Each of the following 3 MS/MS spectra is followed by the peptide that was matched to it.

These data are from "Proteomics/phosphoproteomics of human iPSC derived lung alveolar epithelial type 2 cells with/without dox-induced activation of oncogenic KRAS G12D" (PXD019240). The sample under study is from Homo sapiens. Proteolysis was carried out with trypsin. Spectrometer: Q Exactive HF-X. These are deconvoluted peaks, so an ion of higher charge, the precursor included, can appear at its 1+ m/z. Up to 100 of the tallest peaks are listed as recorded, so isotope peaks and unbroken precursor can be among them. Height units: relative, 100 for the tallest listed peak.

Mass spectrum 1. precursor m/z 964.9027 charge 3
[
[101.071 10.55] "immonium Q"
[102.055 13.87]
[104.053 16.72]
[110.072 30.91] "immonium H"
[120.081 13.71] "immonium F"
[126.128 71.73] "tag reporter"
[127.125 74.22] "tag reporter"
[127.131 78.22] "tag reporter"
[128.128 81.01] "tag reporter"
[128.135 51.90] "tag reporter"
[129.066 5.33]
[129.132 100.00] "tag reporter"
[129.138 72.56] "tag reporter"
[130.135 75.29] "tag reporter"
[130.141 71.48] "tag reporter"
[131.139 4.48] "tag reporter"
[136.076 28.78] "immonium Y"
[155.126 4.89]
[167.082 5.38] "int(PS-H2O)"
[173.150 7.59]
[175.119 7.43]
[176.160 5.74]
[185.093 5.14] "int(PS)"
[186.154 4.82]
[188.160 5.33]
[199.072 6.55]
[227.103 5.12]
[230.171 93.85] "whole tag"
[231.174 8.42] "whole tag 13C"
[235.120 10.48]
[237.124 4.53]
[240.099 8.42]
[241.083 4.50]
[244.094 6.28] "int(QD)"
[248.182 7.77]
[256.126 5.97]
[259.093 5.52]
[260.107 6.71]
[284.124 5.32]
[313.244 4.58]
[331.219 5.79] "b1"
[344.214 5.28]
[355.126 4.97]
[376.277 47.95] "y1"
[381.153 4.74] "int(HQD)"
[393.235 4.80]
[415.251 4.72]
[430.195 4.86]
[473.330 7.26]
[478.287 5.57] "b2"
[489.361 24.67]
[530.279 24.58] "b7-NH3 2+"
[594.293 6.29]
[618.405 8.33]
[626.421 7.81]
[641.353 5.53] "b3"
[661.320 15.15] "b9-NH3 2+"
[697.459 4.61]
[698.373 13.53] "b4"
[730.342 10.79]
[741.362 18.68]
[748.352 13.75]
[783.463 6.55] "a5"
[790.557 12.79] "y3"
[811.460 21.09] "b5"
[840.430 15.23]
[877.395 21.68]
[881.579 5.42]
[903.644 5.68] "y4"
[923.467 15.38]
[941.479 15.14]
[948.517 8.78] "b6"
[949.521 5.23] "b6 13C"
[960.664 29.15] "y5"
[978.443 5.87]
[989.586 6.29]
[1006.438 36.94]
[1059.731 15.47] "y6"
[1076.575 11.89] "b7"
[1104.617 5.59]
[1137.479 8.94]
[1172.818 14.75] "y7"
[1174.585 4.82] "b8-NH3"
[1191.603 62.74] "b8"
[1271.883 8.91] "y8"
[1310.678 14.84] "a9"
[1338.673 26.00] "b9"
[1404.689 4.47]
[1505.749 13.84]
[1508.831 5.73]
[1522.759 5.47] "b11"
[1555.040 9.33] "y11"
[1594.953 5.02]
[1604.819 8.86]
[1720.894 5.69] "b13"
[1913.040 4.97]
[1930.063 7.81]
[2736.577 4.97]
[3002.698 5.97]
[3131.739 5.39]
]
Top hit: [TMT6plex]-TFYGLHQDFPSVVLVGLGK[TMT6plex]K[TMT6plex] 99%
Mass error: -0.7 ppm; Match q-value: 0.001; Protein match: Cytosol aminopeptidase (LAP3, P28838); Observed mass: 2891.686 Da

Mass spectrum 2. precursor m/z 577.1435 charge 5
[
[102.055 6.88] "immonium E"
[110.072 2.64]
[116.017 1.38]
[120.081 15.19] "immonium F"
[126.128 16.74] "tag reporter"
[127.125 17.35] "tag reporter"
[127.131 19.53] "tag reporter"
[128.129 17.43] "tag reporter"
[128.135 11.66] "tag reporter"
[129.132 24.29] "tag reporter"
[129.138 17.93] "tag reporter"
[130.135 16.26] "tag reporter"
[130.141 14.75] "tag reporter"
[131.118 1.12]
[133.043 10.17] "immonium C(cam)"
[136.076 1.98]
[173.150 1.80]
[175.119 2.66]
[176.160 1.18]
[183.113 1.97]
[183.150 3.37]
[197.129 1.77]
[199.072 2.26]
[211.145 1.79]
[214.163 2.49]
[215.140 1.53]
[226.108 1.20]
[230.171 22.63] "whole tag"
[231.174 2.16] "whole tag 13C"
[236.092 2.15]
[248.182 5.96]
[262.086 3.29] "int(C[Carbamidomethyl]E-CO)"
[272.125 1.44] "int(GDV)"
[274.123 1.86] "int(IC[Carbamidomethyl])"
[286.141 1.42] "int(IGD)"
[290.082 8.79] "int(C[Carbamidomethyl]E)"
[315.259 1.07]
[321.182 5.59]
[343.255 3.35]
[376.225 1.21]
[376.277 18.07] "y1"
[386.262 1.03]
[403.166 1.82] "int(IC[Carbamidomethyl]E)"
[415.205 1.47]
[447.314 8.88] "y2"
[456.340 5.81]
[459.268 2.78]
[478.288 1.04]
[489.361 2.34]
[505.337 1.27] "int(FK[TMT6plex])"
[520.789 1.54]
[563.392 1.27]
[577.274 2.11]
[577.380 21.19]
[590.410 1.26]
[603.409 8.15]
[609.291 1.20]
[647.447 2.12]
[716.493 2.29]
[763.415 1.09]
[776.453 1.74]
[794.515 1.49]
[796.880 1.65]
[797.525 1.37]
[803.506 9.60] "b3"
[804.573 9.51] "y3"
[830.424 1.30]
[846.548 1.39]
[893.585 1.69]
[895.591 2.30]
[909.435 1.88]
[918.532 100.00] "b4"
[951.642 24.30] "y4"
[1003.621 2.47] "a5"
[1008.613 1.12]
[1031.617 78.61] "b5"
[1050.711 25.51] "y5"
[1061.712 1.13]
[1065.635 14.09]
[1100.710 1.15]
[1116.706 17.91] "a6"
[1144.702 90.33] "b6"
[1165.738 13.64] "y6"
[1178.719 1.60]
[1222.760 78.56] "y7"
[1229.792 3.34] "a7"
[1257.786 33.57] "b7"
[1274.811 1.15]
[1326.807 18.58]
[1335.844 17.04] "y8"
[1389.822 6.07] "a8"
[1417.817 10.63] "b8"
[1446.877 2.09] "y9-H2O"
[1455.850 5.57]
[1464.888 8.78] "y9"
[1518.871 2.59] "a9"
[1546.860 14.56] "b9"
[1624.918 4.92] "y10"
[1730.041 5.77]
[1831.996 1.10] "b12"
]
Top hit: [TMT6plex]-TK[TMT6plex]DDIIIC[Carbamidomethyl]EIGDVFK[TMT6plex]AK[TMT6plex] 99%
Mass error: +0.2 ppm; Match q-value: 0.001; Protein match: Sorting and assembly machinery component 50 homolog (SAMM50, Q9Y512); Observed mass: 2880.681 Da

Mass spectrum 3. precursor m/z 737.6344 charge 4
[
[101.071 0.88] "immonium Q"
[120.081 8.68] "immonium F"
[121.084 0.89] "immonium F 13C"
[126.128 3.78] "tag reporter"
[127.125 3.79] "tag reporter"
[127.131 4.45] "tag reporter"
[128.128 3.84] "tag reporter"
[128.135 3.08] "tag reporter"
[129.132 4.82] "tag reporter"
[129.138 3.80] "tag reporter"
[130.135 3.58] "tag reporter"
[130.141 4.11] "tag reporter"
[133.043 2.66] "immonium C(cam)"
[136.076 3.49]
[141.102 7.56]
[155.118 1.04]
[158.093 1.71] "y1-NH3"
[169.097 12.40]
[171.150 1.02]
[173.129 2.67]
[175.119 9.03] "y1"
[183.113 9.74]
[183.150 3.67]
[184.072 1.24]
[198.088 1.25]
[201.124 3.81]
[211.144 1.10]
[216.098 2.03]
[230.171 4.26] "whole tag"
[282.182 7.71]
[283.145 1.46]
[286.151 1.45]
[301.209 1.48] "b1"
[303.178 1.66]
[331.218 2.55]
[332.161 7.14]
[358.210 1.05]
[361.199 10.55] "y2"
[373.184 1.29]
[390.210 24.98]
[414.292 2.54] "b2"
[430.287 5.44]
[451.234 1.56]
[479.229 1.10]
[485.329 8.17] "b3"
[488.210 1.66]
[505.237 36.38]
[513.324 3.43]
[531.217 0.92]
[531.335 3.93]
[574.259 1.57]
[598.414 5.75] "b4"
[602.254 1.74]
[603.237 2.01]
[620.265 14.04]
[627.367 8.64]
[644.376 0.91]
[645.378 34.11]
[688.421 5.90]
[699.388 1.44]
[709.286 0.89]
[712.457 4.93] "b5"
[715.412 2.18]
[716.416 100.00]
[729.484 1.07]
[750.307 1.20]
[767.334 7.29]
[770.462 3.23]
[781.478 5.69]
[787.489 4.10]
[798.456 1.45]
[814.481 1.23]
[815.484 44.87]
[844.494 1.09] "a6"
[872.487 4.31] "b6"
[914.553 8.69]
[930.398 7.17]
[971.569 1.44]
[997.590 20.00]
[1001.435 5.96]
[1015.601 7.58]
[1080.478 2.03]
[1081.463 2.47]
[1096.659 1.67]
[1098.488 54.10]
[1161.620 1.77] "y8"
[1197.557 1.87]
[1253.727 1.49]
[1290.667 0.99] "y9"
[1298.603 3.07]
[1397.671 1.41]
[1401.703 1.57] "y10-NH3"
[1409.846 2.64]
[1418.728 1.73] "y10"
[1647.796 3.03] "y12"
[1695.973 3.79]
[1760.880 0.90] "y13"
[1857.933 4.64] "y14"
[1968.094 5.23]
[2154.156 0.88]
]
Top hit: [TMT6plex]-ALALNC[Carbamidomethyl]FAPINDQEGAEAK[TMT6plex]DWR 99%
Mass error: +0.7 ppm; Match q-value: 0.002; Protein match: E3 ubiquitin-protein ligase UHRF1 (UHRF1, Q96T88); Observed mass: 2946.508 Da